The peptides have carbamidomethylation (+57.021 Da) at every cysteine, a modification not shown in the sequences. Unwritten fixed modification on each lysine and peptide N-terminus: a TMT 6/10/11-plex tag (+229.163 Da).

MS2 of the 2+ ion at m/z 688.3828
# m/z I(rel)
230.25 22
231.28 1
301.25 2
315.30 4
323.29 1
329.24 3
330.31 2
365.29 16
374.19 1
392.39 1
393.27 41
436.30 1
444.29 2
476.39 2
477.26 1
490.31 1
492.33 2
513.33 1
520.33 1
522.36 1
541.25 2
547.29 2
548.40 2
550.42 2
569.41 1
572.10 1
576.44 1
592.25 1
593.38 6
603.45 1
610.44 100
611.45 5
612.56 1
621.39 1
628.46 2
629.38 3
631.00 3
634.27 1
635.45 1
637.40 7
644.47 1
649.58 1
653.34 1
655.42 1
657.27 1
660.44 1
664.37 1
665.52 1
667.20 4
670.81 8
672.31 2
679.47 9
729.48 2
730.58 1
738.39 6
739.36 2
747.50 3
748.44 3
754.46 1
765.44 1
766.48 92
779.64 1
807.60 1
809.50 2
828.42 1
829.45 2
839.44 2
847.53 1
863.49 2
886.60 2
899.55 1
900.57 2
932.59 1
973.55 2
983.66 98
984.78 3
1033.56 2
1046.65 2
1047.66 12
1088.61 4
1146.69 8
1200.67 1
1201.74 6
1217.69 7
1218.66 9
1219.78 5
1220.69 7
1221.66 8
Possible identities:
1. YPFEPPQIR, confident
PTMs: only the fixed ones
Chemical formula: C63[13C]4H99N14[15N]O16
Calculated monoisotopic mass: 1374.7499 Da
Precursor mass error: +0.9 ppm
Share of listed intensity explained: 67%
Backbone bonds with an ion: 6 of 8
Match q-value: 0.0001
Source protein: Ubiquitin-conjugating enzyme E2 T (UBE2T, Q9NPD8)
Location: 61-69
Protein's organism: Homo sapiens
Precursor neutral mass: 1374.751 Da
Fragment matches: 610.44 [y5] | 983.66 [y8] | 393.27 [b1] | 637.40 [b3] | 766.48 [b4] | 863.49 [b5] | 1088.61 [b7] | 1201.74 [b8] | 593.38 [y5-NH3] | 365.29 [a1] | 738.39 [a4] | 679.47 [prec-H2O²⁺] | 611.45 [y5 isotope] | 984.78 [y8 isotope]

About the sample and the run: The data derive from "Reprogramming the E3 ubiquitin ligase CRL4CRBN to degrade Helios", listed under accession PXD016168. The sample analysed here came from Homo sapiens. Proteolysis: trypsin. The peptide ions were fragmented by CID; the mass spectrometer was Orbitrap Fusion Lumos. Fragment m/z values are accurate only to about 0.5.